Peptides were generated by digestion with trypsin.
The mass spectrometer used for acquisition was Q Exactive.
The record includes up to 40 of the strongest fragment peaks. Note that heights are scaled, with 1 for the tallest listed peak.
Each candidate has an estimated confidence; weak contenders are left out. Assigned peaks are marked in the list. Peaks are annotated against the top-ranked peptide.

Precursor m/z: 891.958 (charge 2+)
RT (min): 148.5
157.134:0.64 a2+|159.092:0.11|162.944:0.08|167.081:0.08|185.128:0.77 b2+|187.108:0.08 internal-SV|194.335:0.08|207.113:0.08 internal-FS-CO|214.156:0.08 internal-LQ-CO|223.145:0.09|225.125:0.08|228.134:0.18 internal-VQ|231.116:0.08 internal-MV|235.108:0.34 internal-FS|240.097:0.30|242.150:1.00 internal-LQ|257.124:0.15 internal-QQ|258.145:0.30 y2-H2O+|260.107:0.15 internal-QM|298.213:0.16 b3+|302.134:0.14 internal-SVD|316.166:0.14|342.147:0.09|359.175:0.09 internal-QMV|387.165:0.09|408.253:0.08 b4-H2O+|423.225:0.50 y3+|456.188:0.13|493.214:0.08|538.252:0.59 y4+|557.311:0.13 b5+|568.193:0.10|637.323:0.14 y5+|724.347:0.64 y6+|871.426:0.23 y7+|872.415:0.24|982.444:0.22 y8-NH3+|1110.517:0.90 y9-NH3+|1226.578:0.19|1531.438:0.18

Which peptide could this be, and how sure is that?
ALLQMVQQFSVDFEK (prob. 0.99)

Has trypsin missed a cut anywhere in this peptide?
Missed sites: 0.

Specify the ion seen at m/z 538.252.
For m/z 538.252, the assignment is y4+: the last 4 residues (DFEK), charge 1+.

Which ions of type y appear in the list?
y3, y4, y5, y6 and y7.